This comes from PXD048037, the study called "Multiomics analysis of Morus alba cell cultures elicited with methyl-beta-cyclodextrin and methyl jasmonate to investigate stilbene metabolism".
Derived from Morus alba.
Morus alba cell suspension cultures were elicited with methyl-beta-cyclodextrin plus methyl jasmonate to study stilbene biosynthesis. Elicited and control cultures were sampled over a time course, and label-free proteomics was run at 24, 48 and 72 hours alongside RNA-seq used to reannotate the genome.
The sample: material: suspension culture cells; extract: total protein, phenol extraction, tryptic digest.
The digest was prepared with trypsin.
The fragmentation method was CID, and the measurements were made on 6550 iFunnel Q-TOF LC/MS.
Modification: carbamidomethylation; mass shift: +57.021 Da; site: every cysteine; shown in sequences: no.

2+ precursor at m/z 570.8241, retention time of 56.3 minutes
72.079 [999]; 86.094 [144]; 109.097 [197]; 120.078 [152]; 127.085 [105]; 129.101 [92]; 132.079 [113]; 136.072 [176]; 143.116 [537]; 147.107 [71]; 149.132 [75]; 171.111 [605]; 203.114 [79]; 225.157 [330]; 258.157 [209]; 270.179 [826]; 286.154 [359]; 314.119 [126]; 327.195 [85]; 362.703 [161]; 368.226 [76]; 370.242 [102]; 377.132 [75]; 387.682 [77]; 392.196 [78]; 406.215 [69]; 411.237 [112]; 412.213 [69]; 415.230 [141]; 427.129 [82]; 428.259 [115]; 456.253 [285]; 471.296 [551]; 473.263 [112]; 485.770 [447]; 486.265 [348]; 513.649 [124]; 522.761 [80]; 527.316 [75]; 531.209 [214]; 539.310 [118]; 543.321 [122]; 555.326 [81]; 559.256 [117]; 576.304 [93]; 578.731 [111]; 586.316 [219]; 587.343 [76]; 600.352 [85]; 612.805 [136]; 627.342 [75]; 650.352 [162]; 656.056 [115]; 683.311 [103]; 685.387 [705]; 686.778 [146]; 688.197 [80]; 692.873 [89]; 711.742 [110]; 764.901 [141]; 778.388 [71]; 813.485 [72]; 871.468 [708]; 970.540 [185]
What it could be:
1. AVVWVDPNIK (confidence 99%)
Modified residues: none
Elemental formula: C54H85N13O14
Theoretical neutral mass: 1139.6339 Da
Backbone bonds with an ion: 5 of 9
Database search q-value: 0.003
Observed mass: 1139.634 Da
Specificity: one end was not made by the enzyme
Peaks accounted for: 72.079 [V immonium]; 270.179 [b3]; 871.468 [y7]; 685.387 [y6]; 171.111 [b2]; 471.296 [y4]; 143.116 [a2]; 485.770 [y8 2+]; 286.154 [internal-VW]; 456.253 [b4]; 586.316 [y5]; 258.157 [internal-VW-CO]; 970.540 [y8]; 86.094 [L/I immonium]; 129.101 [y1-H2O]; 555.326 [b5]